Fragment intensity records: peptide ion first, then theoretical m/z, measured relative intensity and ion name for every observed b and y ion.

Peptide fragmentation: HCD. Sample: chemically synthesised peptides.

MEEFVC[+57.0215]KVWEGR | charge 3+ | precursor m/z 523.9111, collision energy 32
175.119 82 y(1)
181.095 16 y(3)++
232.140 406 y(2)
261.090 526 b(2)
274.135 11 y(4)++
323.669 14 y(5)++
361.183 239 y(3)
387.716 79 y(6)++
390.133 162 b(3)
467.732 472 y(7)++
512.236 26 b(8)++
517.266 325 y(8)++
537.201 36 b(4)
547.262 944 y(4)
590.800 513 y(9)++
636.270 20 b(5)
646.331 999 y(5)
655.322 607 y(10)++
719.843 608 y(11)++
774.426 373 y(6)
796.300 12 b(6)
924.395 10 b(7)
934.456 585 y(7)
1023.464 8 b(8)
1033.525 169 y(8)
1180.593 46 y(9)

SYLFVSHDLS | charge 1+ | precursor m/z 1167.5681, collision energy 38
251.103 999 b(2)
364.187 605 b(3)
471.220 110 y(4)
511.255 68 b(4)
558.252 39 y(5)
610.324 14 b(5)
949.441 17 b(8)

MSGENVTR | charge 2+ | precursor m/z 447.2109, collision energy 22
175.119 39 y(1)
219.080 326 b(2)
276.101 22 b(3)
276.167 105 y(2)
338.175 14 y(6)++
375.235 43 y(3)
381.691 77 y(7)++
405.144 31 b(4)
489.278 187 y(4)
519.187 8 b(5)
618.321 64 y(5)
675.342 814 y(6)
719.303 6 b(7)
762.374 999 y(7)

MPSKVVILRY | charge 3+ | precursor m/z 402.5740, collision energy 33
182.081 17 y(1)
229.101 15 b(2)
282.679 9 y(4)++
316.133 15 b(3)
332.213 9 y(5)++
338.182 84 y(2)
444.228 31 b(4)
445.795 84 y(7)++
451.266 466 y(3)
489.311 79 y(8)++
537.837 126 y(9)++
543.296 29 b(5)
564.350 660 y(4)
642.364 20 b(6)
663.419 999 y(5)
762.487 858 y(6)
890.582 220 y(7)
977.614 323 y(8)